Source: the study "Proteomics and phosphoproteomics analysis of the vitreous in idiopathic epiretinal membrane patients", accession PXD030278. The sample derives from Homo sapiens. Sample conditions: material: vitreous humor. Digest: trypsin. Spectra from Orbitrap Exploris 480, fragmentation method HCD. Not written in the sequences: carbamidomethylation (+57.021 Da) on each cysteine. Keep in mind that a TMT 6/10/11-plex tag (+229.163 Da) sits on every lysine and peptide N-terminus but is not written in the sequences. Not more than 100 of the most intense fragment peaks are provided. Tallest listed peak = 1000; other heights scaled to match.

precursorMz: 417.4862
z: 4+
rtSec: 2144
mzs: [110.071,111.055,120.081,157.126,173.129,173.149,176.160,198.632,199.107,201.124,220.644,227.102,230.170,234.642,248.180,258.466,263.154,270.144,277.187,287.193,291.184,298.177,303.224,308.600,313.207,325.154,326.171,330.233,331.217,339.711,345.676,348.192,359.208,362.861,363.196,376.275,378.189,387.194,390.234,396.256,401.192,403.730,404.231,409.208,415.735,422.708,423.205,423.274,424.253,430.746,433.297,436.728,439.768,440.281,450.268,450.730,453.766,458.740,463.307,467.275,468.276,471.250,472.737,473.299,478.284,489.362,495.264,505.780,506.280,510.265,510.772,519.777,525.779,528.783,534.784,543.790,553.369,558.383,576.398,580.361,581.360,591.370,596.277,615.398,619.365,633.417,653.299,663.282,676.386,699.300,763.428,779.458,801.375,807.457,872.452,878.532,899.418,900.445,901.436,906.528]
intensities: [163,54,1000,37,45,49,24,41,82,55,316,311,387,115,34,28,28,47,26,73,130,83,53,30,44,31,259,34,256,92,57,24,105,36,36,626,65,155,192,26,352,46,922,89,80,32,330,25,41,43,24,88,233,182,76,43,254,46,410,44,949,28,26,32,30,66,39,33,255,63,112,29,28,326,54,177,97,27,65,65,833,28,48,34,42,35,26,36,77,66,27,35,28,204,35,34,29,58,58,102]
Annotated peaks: none made
Peptide call: no reliable match